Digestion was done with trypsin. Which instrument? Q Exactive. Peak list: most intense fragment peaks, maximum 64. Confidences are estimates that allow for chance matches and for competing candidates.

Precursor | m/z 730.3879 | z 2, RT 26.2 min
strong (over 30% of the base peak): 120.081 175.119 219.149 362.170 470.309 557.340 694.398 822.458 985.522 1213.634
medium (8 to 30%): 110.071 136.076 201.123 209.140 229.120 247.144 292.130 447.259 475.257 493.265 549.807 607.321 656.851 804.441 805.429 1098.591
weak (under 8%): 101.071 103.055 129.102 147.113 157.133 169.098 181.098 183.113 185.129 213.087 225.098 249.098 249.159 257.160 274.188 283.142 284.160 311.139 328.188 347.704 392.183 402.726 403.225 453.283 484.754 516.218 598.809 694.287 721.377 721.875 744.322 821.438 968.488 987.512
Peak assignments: 175.12 = y1 | 274.19 = y2 | 470.31 = y4 | 557.34 = y5 | 694.40 = y6 | 347.70 = y6^2 | 822.46 = y7 | 985.52 = y8 | 493.27 = y8^2 | 549.81 = y9^2 | 1213.63 = y10 | 607.32 = y10^2 | 656.85 = y11^2 | 247.14 = b2 | 362.17 = b3 | 475.26 = b4 | 257.16 = y2-17 | 453.28 = y4-17 | 804.44 = y7-18 | 805.43 = y7-17 | 402.73 = y7-18^2 | 968.49 = y8-17 | 484.75 = y8-17^2 | 598.81 = y10-17^2 | 219.15 = a2 | 447.26 = a4 | 721.38 = precursor-18^2 | 721.88 = precursor-17^2 | 201.12 = internal DI-28 | 225.10 = internal HS | 229.12 = internal DI | 284.16 = internal SPV | 292.13 = internal YQ | 328.19 = internal VDI | 392.18 = internal DIY | 516.22 = internal YQHS | 101.07 = immonium Q | 110.07 = immonium H | 120.08 = immonium F | 136.08 = immonium Y | 403.23 = y7-18^2 13C
Possible peptides: {"FVDIYQHSPVVR": "99%"}
Elemental formula: C68H102N18O18 | Theoretical neutral mass: 1458.7619 Da | Cleavages seen: 10 of 11 | Precursor neutral mass: 1458.761 Da